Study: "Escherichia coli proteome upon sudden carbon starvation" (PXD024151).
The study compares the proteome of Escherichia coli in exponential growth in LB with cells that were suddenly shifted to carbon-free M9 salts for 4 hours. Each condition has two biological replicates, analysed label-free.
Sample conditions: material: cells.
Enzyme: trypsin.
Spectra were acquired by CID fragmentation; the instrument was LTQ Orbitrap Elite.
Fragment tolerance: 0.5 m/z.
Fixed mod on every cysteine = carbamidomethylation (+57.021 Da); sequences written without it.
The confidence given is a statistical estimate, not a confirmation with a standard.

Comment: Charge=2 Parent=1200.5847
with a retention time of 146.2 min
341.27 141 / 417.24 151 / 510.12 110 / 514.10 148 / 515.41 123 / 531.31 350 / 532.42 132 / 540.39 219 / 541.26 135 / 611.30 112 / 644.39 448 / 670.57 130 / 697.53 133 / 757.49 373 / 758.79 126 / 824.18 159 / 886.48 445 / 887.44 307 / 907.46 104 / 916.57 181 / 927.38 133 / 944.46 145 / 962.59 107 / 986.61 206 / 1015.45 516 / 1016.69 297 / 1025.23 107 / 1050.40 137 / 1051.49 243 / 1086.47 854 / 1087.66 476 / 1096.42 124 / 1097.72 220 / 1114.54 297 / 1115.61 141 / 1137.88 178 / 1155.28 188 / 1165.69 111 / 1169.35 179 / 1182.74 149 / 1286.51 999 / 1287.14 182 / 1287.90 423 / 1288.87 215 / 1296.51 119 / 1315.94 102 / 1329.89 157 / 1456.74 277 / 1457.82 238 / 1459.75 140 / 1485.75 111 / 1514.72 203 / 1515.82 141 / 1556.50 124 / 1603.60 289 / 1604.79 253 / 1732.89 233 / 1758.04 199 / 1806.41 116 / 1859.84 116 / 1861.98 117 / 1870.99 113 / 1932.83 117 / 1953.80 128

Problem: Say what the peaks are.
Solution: 417.24 y4, 531.31 y5 +N, 644.39 y6 +L, 757.49 y7 +L, 886.48 y8 +E, 1015.45 y9 +E, 1086.47 y10 +A, 1286.51 y12 +SL, 1456.74 y14 +GI, 540.39 b6, 944.46 b9 +EQM[+15.9949], 1114.54 b11 +GI, 1514.72 b15, 927.38 b9-NH3, 1096.42 b11-H2O, 1296.51 b13-H2O, 532.42 y5 isotope, 887.44 y8 isotope, 1087.66 y10 isotope, 1115.61 b11 isotope, 1457.82 y14 isotope, 1515.82 b15 isotope

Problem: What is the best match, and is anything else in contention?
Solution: GAPQDAEQM[+15.9949]GISLAEELLNNGAR
Chance of being right: 99%

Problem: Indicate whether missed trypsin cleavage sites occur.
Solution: No.

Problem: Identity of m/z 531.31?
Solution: The annotation at m/z 531.31 is y5, which stands for the last 5 residues (NNGAR), charge 1+.

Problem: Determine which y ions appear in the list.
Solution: y4, y5, y6, y7, y8, y9, y10, y12 and y14.